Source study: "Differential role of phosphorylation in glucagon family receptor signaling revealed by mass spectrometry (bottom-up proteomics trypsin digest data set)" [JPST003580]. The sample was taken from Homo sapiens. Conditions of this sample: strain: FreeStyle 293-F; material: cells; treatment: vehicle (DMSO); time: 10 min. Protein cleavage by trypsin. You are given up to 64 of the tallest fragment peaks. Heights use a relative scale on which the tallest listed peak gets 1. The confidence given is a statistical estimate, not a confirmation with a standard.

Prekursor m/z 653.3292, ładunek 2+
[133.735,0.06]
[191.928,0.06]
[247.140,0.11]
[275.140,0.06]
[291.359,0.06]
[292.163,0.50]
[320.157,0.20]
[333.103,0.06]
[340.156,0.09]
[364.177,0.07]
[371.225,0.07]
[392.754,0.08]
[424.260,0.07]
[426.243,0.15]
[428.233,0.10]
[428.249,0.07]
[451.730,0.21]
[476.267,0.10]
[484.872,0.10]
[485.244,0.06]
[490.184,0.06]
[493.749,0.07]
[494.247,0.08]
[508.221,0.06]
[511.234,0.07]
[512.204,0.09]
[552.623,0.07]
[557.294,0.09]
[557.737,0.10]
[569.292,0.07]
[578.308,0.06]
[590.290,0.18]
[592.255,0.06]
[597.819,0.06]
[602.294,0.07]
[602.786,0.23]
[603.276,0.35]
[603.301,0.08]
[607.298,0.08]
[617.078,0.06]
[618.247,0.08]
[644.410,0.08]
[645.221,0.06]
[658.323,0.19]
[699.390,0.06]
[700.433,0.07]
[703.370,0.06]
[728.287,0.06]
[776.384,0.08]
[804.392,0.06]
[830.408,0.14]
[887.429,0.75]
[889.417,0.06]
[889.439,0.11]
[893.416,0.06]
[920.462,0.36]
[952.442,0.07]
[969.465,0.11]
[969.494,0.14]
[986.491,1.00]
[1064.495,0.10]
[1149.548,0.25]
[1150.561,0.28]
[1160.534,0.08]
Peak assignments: a2 = 292.163, b2 = 320.157, y10-NH3++ = 485.244, y10++ = 493.749, y10++ isotope = 494.247, b5 = 590.290, y6 = 603.276, b6 = 703.370, y8 = 830.408, y9 = 887.429, y10-NH3 = 969.465, y10 = 986.491, y11 = 1149.548, y11 isotope = 1150.561
Candidate peptides:
1. [+57.0215]-VYVGNLGNNGNK - moderate
Neutral mass: 1304.644 Da